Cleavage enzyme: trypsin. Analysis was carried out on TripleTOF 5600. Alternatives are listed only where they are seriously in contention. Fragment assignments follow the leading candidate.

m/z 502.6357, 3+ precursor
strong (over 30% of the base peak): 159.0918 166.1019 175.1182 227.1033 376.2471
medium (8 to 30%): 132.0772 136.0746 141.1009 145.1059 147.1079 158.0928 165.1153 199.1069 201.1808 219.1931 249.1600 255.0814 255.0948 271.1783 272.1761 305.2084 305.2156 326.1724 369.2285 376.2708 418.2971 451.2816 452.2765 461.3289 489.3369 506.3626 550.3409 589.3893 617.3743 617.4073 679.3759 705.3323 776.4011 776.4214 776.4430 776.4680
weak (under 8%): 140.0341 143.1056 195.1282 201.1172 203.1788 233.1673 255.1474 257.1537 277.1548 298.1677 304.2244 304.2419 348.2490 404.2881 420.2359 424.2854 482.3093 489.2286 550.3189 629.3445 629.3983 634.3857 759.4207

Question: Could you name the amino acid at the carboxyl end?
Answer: Arginine (R).

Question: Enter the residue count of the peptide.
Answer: Peptide length = 10 residues.

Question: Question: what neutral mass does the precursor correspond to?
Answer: 1504.885 Da. Working: subtract the proton mass 1.00728 from the m/z, then multiply by 3.

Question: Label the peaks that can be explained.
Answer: y1 = 175.1182, y4 = 550.3409, y5 = 679.3759, y6 = 776.4214, b1 = 376.2471, b2 = 489.3369, y1-NH3 = 158.0928, y2-NH3 = 271.1783, a1 = 348.2490, a3 = 589.3893, internal PEV = 326.1724, immonium Y = 136.0746

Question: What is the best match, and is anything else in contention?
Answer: (+304.21)-ALQIPEVYLR (99%)

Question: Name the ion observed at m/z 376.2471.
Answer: m/z 376.2471 is identified as b1, representing the first residue (A), charge 1+.

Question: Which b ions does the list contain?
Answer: b1 and b2.

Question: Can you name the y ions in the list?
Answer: y1, y4, y5 and y6.